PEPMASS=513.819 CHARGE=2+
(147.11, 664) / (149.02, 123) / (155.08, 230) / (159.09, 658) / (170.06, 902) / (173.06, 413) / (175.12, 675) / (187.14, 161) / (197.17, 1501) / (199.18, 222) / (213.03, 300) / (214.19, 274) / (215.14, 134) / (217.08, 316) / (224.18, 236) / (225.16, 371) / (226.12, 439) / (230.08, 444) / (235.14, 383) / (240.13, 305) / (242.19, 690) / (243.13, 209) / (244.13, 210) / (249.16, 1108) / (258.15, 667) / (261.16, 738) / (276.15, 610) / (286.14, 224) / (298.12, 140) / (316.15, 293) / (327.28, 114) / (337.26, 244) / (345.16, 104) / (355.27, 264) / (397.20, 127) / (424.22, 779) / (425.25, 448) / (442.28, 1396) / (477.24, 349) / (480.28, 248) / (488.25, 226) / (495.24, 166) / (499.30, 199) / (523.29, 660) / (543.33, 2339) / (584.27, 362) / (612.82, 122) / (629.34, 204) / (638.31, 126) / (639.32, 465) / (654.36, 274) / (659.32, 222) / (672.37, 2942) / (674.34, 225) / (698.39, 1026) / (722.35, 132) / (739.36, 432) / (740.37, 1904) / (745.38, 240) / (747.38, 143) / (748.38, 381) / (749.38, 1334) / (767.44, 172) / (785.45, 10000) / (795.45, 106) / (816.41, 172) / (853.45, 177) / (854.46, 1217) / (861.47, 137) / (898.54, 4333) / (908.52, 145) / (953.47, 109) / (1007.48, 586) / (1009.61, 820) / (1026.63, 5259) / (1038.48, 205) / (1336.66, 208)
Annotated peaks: 175.12: y1 | 442.28: y4 | 543.33: y5 | 672.37: y6 | 785.45: y7 | 898.54: y8 | 242.19: b2 | 355.27: b3 | 425.25: y4-NH3 | 654.36: y6-H2O | 767.44: y7-H2O | 224.18: b2-H2O | 225.16: b2-NH3 | 337.26: b3-H2O | 214.19: a2 | 327.28: a3 | 1026.63: precursor | 155.08: int(PG) | 215.14: int(IE-CO) | 243.13: int(IE)
Suggested sequence: KIIETPGIR - near certain, 99%
Chemical formula: C46H83N13O13 | Protein: Leucine-rich PPR motif-containing protein, mitochondrial (Lrpprc, Q6PB66) | Location: 908-916 | Protein's organism: Mus musculus | Neutral mass: 1025.623 Da | Stretches of unproven order: P6-I8

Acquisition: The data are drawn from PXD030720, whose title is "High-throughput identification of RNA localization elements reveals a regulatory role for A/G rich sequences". Sample from Mus musculus. The sample: material: RNA pull-down eluate from differentiated neuronal cell lysate; extract: desthiobiotinylated RNA affinity purification. Proteins were digested with trypsin. For these measurements the instrument was Q Exactive HF. Multiply charged fragments may be listed at their singly charged m/z, since the data were charge-deconvoluted.